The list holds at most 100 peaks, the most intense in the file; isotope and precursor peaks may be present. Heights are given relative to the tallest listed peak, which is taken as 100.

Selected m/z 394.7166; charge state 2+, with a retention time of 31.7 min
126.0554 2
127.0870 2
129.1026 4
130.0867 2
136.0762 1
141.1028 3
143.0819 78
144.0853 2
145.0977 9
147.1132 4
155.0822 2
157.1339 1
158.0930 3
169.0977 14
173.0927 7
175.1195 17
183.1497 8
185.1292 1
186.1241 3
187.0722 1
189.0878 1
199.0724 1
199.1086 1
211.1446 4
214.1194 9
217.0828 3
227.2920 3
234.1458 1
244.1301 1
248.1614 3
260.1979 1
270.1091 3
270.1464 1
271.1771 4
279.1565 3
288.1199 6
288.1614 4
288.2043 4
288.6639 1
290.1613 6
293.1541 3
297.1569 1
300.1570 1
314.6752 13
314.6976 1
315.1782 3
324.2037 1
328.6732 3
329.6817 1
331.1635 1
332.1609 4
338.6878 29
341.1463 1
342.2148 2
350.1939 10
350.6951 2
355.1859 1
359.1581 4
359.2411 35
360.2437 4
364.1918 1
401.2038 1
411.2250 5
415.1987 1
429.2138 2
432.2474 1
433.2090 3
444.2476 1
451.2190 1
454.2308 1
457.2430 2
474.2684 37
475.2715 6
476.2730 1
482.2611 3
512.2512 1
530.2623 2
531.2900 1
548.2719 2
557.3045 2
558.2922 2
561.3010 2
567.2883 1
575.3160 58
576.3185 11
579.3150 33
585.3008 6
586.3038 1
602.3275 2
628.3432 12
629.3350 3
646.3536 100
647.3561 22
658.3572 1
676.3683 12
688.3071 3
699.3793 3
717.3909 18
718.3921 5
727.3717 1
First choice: AAATDALR (0.99)
Mods: none
Chemical formula: C32H57N11O12
Calculated monoisotopic mass: 787.4188 Da
Intensity explained: 73%
Bonds covered: 7 of 7
Precursor neutral mass: 787.419 Da
Order not fixed by the main ion series: none
Fragment ions:
* 646.3536 = y6
* 143.0819 = b2
* 575.3160 = y5
* 474.2684 = y4
* 359.2411 = y3
* 647.3561 = y6 isotope
* 717.3909 = y7
* 175.1195 = y1
* 314.6752 = y6-H2O²⁺
* 628.3432 = y6-H2O
* 576.3185 = y5 isotope
* 350.1939 = y7-H2O²⁺
* 214.1194 = b3
* 145.0977 = internal-AT-CO
* 173.0927 = internal-AT
* 288.1199 = internal-ATD
* 475.2715 = y4 isotope
* 718.3921 = y7 isotope
* 359.1581 = internal-AATD
* 271.1771 = y2-NH3
* 360.2437 = y3 isotope
* 288.2043 = y2
* 288.1614 = y5²⁺
* 158.0930 = y1-NH3
* 699.3793 = y7-H2O
* 279.1565 = y5-H2O²⁺
* 315.1782 = y6-H2O²⁺ isotope
* 186.1241 = a3
* 217.0828 = internal-TD
* 270.1091 = internal-ATD-H2O
* 350.6951 = y7-H2O²⁺ isotope
* 144.0853 = b2 isotope
* 342.2148 = y3-NH3
* 457.2430 = y4-NH3
* 557.3045 = y5-H2O
* 155.0822 = internal-AT-H2O
* 558.2922 = y5-NH3
* 476.2730 = y4 2nd isotope
* 244.1301 = internal-AAT
* 185.1292 = internal-AL
* 187.0722 = internal-DA
* 157.1339 = internal-AL-CO
* 189.0878 = internal-TD-CO
* 300.1570 = internal-DAL
* 401.2038 = internal-TDAL
* 199.0724 = internal-TD-H2O
* 288.6639 = y5²⁺ isotope
* 297.1569 = b4-H2O

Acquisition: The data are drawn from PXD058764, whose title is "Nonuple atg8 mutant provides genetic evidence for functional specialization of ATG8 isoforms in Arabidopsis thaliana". Derived from Arabidopsis thaliana. Sample conditions: strain: Col-0; material: seedlings, 7-day-old; extract: streptavidin pull-down of biotinylated proteins, on-bead trypsin digest. The enzyme used for digestion was trypsin. These are HCD spectra acquired on Orbitrap Exploris 480.